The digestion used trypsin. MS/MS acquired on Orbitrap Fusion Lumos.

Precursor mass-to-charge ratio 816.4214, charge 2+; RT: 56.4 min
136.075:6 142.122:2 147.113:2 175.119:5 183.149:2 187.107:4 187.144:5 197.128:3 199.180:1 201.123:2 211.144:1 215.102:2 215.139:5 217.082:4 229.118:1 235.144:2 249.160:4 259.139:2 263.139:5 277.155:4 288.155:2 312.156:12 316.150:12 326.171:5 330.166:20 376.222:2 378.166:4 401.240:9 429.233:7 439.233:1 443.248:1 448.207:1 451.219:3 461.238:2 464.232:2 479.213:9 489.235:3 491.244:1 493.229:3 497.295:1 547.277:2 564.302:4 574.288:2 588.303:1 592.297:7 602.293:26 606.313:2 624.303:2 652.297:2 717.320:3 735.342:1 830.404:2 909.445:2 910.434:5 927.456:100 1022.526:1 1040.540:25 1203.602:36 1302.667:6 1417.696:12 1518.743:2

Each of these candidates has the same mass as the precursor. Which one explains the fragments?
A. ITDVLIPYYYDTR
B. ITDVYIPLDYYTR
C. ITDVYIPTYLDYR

Candidate B.

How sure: 99%
Fragment annotation: 136.075 is immonium Y, 175.119 is y1, 183.149 is int IP-CO, 187.107 is int DV-CO, 187.144 is a2, 197.128 is b2-H2O, 201.123 is int LD-CO, 211.144 is int IP, 215.102 is int DV, 215.139 is b2, 217.082 is int TD, 229.118 is int LD, 235.144 is int VY-CO, 249.160 is int YI-CO, 259.139 is y2-NH3, 263.139 is int VY, 277.155 is int YI, 312.156 is b3-H2O, 316.150 is int TDV, 326.171 is int PLD, 330.166 is b3, 376.222 is int VYI, 378.166 is int DVY, 401.240 is a4, 429.233 is b4, 439.233 is y3, 464.232 is y7++, 479.213 is int TDVY, 489.235 is int PLDY, 564.302 is a5, 574.288 is b5-H2O, 592.297 is b5, 602.293 is y4, 652.297 is int PLDYY, 717.320 is y5, 830.404 is y6, 909.445 is y7-H2O, 910.434 is y7-NH3, 927.456 is y7, 1022.526 is y8-H2O, 1040.540 is y8, 1203.602 is y9, 1302.667 is y10, 1417.696 is y11, 1518.743 is y12